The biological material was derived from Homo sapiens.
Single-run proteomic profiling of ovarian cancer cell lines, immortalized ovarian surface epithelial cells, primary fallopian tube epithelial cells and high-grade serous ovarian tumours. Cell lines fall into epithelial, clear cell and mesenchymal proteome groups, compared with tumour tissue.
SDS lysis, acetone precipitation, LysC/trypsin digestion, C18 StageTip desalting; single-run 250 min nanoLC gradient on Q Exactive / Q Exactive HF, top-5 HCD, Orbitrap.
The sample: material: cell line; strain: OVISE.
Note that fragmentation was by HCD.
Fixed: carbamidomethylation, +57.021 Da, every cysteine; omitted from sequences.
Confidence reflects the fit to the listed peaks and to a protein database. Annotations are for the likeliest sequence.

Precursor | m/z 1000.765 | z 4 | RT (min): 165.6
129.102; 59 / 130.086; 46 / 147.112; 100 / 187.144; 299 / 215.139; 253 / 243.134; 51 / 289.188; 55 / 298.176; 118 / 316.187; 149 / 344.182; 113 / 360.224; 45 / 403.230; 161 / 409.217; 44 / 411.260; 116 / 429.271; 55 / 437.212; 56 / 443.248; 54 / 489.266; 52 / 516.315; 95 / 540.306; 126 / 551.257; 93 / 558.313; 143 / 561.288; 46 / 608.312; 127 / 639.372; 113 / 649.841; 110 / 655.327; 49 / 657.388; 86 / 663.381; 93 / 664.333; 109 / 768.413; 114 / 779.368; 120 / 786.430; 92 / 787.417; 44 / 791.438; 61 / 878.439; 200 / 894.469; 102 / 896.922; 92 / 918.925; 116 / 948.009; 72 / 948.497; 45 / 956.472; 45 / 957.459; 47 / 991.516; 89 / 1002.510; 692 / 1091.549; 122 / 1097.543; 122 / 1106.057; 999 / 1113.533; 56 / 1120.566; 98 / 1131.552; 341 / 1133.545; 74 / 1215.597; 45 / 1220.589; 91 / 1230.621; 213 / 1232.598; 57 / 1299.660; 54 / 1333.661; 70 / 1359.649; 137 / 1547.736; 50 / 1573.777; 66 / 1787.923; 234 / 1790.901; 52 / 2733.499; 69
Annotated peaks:
y1 147.112
y3 289.188
y4 403.230
y5 516.315
y6 663.381
y7 791.438
y10 1091.549
y11 1220.589
y12 1333.661
y1-18 129.102
y1-17 130.086
b19-18^2+ 1097.543
b31-17^2+ 1790.901
Rank 1: (+43.01)-VVSAGHCYKPHIQVRLGEHNIEVLEGNEQFINAAK [highly likely, 90%]
Chemical formula: C175H275N53O53S
Intensity explained: 14%
Backbone bonds with an ion: 9 of 34
Protein's organism: Homo sapiens
Measured neutral mass: 3999.031 Da
Order taken from the database: V1-V23, G26-E28